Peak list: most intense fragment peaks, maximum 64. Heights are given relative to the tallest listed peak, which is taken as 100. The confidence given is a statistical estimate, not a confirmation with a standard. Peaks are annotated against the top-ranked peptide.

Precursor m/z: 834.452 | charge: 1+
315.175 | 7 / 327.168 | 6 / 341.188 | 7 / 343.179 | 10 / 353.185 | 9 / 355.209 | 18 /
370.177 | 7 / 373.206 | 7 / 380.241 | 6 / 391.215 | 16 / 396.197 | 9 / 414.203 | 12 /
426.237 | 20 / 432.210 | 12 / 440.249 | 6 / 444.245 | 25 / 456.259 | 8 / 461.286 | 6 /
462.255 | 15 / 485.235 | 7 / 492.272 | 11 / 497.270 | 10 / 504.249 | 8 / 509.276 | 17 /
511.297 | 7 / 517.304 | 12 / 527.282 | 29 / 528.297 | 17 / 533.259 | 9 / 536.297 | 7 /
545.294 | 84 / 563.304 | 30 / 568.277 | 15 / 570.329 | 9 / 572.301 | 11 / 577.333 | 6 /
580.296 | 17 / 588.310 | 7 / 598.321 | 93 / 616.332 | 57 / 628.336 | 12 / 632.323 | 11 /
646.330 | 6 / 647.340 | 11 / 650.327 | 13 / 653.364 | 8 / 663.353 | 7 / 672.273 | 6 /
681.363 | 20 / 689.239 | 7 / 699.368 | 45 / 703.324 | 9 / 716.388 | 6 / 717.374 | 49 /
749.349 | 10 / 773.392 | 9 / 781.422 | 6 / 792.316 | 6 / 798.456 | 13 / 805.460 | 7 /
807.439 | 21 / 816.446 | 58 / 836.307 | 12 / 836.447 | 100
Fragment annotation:
y4: 391.215
y5: 462.255
y6: 563.304
y7: 650.327
b4: 373.206
b5: 444.245
b6: 545.294
b7: 616.332
b8: 717.374
y7-H2O: 632.323
b5-H2O: 426.237
b6-H2O: 527.282
b7-H2O: 598.321
b8-H2O: 699.368
a6: 517.304
p-H2O: 816.446
Proposed sequence: ALSTATATV
ID confidence: 0.99
PTMs: none
Elemental formula: C35H63N9O14
Calculated monoisotopic mass: 833.4494 Da
Species: Homo sapiens
Observed mass: 833.445 Da

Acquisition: Species: Homo sapiens. Sample preparation did not include digestion with a protease. Measured on timsTOF SCP.